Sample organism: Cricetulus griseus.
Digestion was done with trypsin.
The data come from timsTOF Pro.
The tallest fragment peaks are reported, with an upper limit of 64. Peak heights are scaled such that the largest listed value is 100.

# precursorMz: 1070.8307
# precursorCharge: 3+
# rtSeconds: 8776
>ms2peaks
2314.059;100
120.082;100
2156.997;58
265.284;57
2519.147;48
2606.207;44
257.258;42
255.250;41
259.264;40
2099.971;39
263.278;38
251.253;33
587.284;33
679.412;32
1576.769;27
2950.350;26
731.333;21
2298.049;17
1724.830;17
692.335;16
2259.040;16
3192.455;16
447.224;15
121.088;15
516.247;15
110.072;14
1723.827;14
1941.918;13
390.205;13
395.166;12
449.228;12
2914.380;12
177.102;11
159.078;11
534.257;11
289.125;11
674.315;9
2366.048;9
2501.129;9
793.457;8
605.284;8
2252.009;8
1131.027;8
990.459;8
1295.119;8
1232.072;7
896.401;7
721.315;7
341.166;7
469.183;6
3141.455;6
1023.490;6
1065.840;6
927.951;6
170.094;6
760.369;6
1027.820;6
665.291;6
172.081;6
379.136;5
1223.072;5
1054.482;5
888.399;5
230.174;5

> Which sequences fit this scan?
1) [+42.0106]-SLFGSASGFGTGGTSMFGSTATDNHNPMK[+304.2071] (99%)

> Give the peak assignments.
110.072 H immonium, 120.082 F immonium, 159.078 internal SA, 390.205 b(3), 447.224 b(4), 516.247 b(5)-H2O, 534.257 b(5), 587.284 b(6)-H2O, 605.284 b(6), 674.315 b(7)-H2O, 679.412 y(3), 692.335 b(7), 731.333 b(8)-H2O, 760.369 y(11)^2, 793.457 y(4), 896.401 b(9), 927.951 y(14)^2, 1027.820 y(28)^3, 1054.482 b(11), 1223.072 y(21)-NH3^2, 1576.769 y(12), 1723.827 y(13), 1724.830 y(13)+i, 1941.918 y(15), 2099.971 y(17), 2156.997 y(18), 2298.049 y(20)-NH3, 2501.129 y(22)-H2O, 2519.147 y(22), 2606.207 y(23), 2950.350 y(27)-H2O